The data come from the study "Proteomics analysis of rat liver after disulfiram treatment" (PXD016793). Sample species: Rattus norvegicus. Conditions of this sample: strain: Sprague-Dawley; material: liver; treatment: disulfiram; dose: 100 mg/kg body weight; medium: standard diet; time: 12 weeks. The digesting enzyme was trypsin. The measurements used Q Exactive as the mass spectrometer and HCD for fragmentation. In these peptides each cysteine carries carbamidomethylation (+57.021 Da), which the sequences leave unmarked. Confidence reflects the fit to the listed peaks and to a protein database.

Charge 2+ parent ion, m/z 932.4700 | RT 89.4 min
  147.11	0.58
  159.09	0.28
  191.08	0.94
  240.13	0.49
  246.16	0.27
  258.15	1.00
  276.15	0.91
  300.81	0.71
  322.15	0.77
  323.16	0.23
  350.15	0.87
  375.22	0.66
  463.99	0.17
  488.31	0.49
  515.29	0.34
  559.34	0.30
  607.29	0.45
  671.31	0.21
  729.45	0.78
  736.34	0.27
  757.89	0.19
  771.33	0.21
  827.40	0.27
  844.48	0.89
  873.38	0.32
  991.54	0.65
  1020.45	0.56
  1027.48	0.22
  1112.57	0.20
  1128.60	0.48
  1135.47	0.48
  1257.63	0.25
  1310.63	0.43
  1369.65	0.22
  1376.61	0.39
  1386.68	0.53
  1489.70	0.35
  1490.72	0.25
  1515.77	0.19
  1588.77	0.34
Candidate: YWKEEHFN(+0.98)GIALVEK
Match probability: 0.99
Other candidates: none close
Molecular formula: C88H126N20O25 | Error: +2.8 ppm | Share of listed intensity explained: 72% | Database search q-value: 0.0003 | Observed mass: 1862.925 Da
Ions assigned: y1 at 147.11 | immonium W at 159.09 | y2-H2O at 258.15 | y2 at 276.15 | a2 at 322.15 | b2 at 350.15 | y3 at 375.22 | y4 at 488.31 | y5 at 559.34 | b4 at 607.29 | y7 at 729.45 | b5 at 736.34 | y13^2 at 757.89 | y8 at 844.48 | b6 at 873.38 | y9 at 991.54 | b7 at 1020.45 | y10 at 1128.60 | b8 at 1135.47 | y11 at 1257.63 | y12-NH3 at 1369.65 | b11 at 1376.61 | y12 at 1386.68 | b12 at 1489.70 | b13 at 1588.77